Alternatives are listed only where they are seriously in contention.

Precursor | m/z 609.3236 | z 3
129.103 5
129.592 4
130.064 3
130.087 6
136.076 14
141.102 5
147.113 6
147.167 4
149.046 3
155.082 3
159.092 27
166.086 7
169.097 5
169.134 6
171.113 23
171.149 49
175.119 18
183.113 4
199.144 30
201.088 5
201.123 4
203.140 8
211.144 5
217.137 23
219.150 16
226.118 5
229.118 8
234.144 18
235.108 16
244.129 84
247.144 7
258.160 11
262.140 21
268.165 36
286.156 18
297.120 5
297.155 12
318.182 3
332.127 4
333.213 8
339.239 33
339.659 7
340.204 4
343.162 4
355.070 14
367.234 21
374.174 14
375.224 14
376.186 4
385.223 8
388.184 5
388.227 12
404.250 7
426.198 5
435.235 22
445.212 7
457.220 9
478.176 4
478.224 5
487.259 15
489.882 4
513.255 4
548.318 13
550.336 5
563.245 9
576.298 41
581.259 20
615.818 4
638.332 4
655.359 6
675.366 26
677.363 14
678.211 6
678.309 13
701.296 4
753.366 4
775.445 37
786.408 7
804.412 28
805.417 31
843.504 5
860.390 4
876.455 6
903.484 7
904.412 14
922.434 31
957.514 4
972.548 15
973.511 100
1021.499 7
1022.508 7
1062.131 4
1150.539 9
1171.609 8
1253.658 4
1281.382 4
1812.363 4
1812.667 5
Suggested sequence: VVWVGNPTPAQELPYR - confident
Mods: none
Molecular formula: C85H128N22O23
Intensity explained: 34%
Cleavages seen: 11 of 15
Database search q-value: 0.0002
Protein: Slr1668 protein (slr1668, P74673)
Taxon: Synechocystis sp.
Precursor neutral mass: 1824.949 Da
Order taken from the database: V4-N6, P7-T8, P14-Y15
Peak identities: y8 = 973.511; a2 = 171.149; y15 3+ = 576.298; y6 = 805.417; b2 = 199.144; immonium W = 159.092; y3 = 435.235; y1 = 175.119; y8 2+ = 487.259; y5 = 677.363; immonium Y = 136.076; y4 = 548.318; int PAQ = 297.155; int WVGN = 457.220; y10 = 1171.609; b3 = 385.223; y7 = 876.455; b6 = 655.359; int PAQE = 426.198; b6-NH3 = 638.332

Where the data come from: The specimen is from Synechocystis sp. PCC 6803 substr. GT-I. The sample: strain: PCC 6803 substrain GT-I; material: cells; medium: BG-11; setting: turbidostat photobioreactor, artificial day-night light regime, 7% CO2. Peptides were produced with trypsin as the protease. Peptides were fragmented with HCD and the spectra were recorded on Q Exactive HF.